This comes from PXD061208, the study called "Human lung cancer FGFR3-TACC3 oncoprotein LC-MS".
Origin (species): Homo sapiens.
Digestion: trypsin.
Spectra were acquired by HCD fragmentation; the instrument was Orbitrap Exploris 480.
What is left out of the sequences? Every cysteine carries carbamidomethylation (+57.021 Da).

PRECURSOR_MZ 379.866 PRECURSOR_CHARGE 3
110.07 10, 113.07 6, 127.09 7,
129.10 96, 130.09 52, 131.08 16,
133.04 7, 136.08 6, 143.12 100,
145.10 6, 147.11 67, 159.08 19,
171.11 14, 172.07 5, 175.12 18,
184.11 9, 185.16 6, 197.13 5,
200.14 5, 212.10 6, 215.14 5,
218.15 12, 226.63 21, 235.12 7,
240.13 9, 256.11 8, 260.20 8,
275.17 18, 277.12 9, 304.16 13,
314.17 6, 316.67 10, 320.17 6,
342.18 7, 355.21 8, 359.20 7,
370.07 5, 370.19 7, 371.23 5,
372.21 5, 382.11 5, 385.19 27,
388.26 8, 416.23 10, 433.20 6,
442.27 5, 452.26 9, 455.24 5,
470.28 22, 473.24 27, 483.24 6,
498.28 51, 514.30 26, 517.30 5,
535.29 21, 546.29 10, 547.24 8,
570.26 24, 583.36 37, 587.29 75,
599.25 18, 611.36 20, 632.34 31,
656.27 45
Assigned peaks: y1 +K 147.11; y2 +A 218.15; y3 +H 355.21; y4 +P 452.26; y4(2+) 226.63; b2 +AK 200.14; y1-H2O 129.10; y1-NH3 130.09; immonium H 110.07
Peptide: AKELEDPHAK, high, 98%
Chemical formula: C49H80N14O17
Intensity explained: 25%
Bond coverage: 5 of 9
From protein: Pre-mRNA-splicing factor ATP-dependent RNA helicase DHX16 (DHX16, O60231)
Residues: 1018-1027